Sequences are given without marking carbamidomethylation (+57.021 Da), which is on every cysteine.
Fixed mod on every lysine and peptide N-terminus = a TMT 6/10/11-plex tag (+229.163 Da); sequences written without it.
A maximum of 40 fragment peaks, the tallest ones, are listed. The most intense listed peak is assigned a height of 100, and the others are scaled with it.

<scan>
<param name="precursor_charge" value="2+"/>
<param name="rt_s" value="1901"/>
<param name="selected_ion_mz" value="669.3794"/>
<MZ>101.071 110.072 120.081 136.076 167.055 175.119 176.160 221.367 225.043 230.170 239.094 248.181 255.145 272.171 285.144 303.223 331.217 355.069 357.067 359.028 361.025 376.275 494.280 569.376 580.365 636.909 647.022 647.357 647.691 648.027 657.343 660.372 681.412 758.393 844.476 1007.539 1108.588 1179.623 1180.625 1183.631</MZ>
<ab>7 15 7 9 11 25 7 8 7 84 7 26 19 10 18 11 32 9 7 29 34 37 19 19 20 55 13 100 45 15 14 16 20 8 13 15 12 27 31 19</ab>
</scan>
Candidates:
1) TYYTGFK, probability 98%
Elemental formula: C59[13C]8H98N10[15N]2O16; Error: +0.7 ppm; Share of listed intensity explained: 35%; Bond coverage: 5 of 6; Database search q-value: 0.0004; Cleavage: one end was not made by the enzyme
Interpreted peaks: 120.081: imm(F), 136.076: imm(Y), 230.170: intact tag, 303.223: a1, 331.217: b1, 376.275: y1, 494.280: b2, 580.365: y3, 657.343: b3, 660.372: precursor-H2O 2+, 681.412: y4, 758.393: b4, 844.476: y5, 1007.539: y6

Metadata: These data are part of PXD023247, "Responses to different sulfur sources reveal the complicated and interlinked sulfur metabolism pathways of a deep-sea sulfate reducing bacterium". Species sampled: Oceanidesulfovibrio marinus. Conditions of this sample: run type: fraction series; strain: CS1; material: cells. The proteins underwent trypsin digestion. How were the spectra acquired? On Q Exactive Plus, using HCD.